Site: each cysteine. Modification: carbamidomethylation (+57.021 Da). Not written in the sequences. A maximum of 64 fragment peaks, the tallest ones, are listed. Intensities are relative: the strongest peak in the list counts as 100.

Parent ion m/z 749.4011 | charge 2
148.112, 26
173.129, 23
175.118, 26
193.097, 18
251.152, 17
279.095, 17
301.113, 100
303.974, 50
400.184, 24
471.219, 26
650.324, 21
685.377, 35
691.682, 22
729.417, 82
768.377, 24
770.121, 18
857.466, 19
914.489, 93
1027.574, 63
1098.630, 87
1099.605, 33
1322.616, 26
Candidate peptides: {"DGQVALGQPLSDGLK": "90%"}
Mods: none
Monoisotopic mass: 1496.7835 Da
Precursor error: +2.8 ppm
Intensity explained: 58%
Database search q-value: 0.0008
Protein: Synaptic vesicle glycoprotein 2Ca (sv2ca, A2CF25)
Protein positions: 106-120
Observed mass: 1496.788 Da
Peaks accounted for: 301.11 is b3, 400.18 is b4, 471.22 is b5, 729.42 is y7, 857.47 is y8, 914.49 is y9, 1027.57 is y10, 1098.63 is y11

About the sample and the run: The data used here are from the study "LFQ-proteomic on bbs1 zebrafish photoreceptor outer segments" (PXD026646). The sample was sourced from Danio rerio. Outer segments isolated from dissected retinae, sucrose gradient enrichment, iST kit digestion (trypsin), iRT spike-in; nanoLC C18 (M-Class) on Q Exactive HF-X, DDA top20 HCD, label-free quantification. Recorded for this sample: material: photoreceptor outer segments (retina); genotype: bbs1 knockout; time: adult, 5 months; extract: sucrose gradient enriched outer segments. Proteins were digested with trypsin. Fragmented using HCD.